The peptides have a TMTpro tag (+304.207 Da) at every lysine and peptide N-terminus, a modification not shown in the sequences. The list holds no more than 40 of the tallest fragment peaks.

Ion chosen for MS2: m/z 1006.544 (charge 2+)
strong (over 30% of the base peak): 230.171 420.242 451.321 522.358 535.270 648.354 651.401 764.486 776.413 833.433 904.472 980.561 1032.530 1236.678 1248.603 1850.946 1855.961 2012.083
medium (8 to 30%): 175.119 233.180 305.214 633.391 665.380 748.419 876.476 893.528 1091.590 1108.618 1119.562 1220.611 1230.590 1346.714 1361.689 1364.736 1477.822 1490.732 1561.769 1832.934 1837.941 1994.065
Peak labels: y1 451.321, y2 522.358, y3 651.401, y4 764.486, y5 893.528, y6 980.561, y7 1108.618, y9 1236.678, y10 1364.736, y11 1477.822, b1 420.242, b2 535.270, b3 648.354, b4 776.413, b5 833.433, b6 904.472, b7 1032.530, b8 1119.562, b9 1248.603, b10 1361.689, b11 1490.732, b12 1561.769, y3-18 633.391, y7-17 1091.590, y10-18 1346.714, b9-18 1230.590, a4 748.419, a6 876.476, a9 1220.611, precursor 2012.083, cleaved tag 305.214
Putative peptide: DDLQGAQSEIEAK
Match probability: 99%
Modifications: only the fixed ones
Chemical formula: C73[13C]14H144N18[15N]4O31
Calculated mass: 2011.0719 Da
Species: Homo sapiens
Precursor neutral mass: 2011.073 Da
Stretches of unproven order: none

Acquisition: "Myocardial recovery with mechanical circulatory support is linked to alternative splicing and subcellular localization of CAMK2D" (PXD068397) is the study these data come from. Taxonomy: Homo sapiens. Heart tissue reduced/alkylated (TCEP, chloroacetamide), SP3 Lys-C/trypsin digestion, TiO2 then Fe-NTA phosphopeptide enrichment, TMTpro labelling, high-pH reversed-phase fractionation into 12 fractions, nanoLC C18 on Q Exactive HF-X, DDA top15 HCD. enzyme=trypsin. Instrument of acquisition: Q Exactive HF-X. The peak lists were processed by MaxQuant, which moves fragments of known charge to their 1+ m/z.